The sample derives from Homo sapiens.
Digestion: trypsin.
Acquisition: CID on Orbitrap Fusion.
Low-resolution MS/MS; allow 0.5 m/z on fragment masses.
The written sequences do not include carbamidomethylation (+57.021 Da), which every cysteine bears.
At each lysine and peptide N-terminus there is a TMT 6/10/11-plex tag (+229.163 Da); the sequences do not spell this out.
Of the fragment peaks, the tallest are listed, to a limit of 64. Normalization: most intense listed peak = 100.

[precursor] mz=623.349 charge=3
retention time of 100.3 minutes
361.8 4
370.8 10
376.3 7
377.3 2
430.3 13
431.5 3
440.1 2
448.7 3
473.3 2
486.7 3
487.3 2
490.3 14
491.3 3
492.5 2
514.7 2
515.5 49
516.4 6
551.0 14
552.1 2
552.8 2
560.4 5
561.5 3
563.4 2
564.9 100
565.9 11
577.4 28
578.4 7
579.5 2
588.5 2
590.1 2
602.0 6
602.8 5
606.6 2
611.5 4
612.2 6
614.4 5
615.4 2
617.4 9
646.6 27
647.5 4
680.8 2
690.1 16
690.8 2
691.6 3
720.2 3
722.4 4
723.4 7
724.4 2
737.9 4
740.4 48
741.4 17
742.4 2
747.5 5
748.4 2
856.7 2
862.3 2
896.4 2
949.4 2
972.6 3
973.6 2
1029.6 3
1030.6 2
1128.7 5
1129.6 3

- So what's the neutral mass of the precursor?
  1867.025 Da, from (m/z − 1.00728) × 3.

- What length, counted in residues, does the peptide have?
  The peptide is 13 residues long.

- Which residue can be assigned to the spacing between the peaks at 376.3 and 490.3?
  Gap: 114.0 | Match: asparagine (N) | Residue mass: 114.0

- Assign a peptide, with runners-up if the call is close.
  TVPYGPQGVYSNK
Confidence: very strong

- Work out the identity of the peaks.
  y4(2+)	370.8
y1	376.3
y1 isotope	377.3
b2	430.3
b2 isotope	431.5
y6(2+)	448.7
y2	490.3
y2 isotope	491.3
b8(2+)	515.5
y3-NH3	560.4
b9(2+)	564.9
y3	577.4
y3 isotope	578.4
y9(2+)	590.1
p-H2O(3+)	617.4
b10(2+)	646.6
b11(2+)	690.1
y4-H2O	722.4
y4-NH3	723.4
y4-NH3 isotope	724.4
y4	740.4
y4 isotope	741.4
b5	747.5
b5 isotope	748.4
b7	972.6
b7 isotope	973.6
b8	1029.6
b8 isotope	1030.6
b9	1128.7
b9 isotope	1129.6

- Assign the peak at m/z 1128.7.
  m/z 1128.7: b9, the first 9 residues (TVPYGPQGV), charge 1+.